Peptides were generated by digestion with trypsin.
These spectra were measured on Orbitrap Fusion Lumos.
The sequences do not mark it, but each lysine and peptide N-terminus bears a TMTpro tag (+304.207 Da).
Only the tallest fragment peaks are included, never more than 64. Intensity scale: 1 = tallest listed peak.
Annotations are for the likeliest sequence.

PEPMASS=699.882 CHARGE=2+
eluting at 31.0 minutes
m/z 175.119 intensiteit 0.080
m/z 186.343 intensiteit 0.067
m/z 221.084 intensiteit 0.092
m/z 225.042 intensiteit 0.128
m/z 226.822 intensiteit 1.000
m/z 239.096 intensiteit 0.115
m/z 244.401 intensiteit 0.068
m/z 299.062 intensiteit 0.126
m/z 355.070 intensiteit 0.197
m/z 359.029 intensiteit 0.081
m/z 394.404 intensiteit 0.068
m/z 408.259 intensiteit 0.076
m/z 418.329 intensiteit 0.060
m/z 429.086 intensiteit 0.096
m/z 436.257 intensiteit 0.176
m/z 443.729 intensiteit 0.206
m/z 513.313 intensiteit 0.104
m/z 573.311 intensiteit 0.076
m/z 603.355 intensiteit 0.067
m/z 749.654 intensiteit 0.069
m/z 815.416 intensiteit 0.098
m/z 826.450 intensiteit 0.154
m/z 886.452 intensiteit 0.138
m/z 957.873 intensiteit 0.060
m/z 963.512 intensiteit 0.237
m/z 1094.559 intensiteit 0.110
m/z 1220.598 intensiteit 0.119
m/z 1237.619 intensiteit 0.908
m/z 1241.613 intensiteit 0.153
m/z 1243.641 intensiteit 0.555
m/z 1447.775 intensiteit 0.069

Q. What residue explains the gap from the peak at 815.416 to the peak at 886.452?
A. A gap of 71.036 fits alanine (A), residue mass 71.037.

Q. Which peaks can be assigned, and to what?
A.
y1: 175.12
y4: 513.31
y7: 826.45
y8: 963.51
b1: 436.26
b2: 573.31
b4: 815.42
b5: 886.45
b5 2+: 443.73
a1: 408.26

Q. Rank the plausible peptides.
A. MHNQAPIQR, 99%

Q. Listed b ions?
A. b1, b2, b4 and b5.

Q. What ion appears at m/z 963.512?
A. Peak m/z 963.512 -> y8: the last 8 residues (HNQAPIQR), charge 1+.

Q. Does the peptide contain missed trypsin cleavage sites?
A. No.